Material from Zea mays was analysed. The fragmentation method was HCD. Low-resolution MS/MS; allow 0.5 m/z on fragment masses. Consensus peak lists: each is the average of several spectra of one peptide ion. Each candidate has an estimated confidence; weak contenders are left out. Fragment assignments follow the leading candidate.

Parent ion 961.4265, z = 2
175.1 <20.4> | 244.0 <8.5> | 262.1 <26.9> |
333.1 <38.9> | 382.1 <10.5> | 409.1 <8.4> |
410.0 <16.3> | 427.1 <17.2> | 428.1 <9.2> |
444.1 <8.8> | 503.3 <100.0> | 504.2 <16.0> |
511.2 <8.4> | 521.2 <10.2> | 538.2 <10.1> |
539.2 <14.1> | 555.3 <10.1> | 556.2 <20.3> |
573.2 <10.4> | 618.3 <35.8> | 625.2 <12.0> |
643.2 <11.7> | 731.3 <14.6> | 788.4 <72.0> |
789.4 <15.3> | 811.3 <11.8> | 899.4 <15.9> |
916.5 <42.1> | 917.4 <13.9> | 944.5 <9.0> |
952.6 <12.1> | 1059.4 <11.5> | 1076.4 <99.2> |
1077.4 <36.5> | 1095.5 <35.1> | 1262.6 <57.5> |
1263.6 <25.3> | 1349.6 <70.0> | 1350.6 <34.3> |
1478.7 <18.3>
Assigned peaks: y1 at 175.1 | y2 at 262.1 | y3 at 333.1 | y5 at 503.3 | y6 at 618.3 | y7 at 731.3 | y8 at 788.4 | y9 at 916.5 | y10 at 1076.4 | y11 at 1262.6 | y12 at 1349.6 | y13 at 1478.7 | b5 at 444.1 | b6 at 573.2 | y2-H2O at 244.0 | y9-NH3 at 899.4 | y10-NH3 at 1059.4 | b5-NH3 at 427.1 | b6-H2O at 555.3 | b6-NH3 at 556.2 | b7-NH3 at 643.2 | p-H2O^2+ at 952.6 | y5 13C at 504.2 | y8 13C at 789.4 | y9 13C at 917.4 | y10 13C at 1077.4 | y11 13C at 1263.6 | y12 13C at 1350.6
Rank 1: AGSNNESWC(cam)QGLDGLASR (confidence 0.99)
Modifications: carbamidomethylation on C9
Intensity explained: 85%
Order not fixed by the main ion series: A1-N5, G14-L15